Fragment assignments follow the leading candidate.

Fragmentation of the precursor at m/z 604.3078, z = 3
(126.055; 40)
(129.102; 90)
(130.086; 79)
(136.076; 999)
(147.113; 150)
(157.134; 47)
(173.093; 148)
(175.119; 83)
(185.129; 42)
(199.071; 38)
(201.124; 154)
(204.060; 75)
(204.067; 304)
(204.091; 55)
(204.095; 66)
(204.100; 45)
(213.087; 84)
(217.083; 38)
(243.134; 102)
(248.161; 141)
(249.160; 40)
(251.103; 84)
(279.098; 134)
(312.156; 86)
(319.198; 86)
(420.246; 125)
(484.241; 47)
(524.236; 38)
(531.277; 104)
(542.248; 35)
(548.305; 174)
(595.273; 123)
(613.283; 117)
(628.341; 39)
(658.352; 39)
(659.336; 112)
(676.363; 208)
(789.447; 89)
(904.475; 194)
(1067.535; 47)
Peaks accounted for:
Y immonium 136.076
y6 676.363
y8 904.475
y5 548.305
int SL 201.124
y1 147.113
int TA 173.093
y2 248.161
int YD 279.098
y4 420.246
b6-H2O 613.283
y6-NH3 659.336
y5-NH3 531.277
int LE 243.134
y1-H2O 129.102
y7 789.447
b3-H2O 312.156
y3 319.198
int YD-CO 251.103
y1-NH3 130.086
int AL-CO 157.134
y9 1067.535
int AL 185.129
y6-H2O 658.352
b2-H2O 199.071
b2 217.083
b5-H2O 542.248
Candidate sequences:
#1 ESLETALYDLQQTATK [0.99]
Explained intensity: 78% | Order not fixed by the main ion series: E1-S2, L3-L7

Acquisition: The protease used was trypsin. What were the spectra measured on? Q Exactive.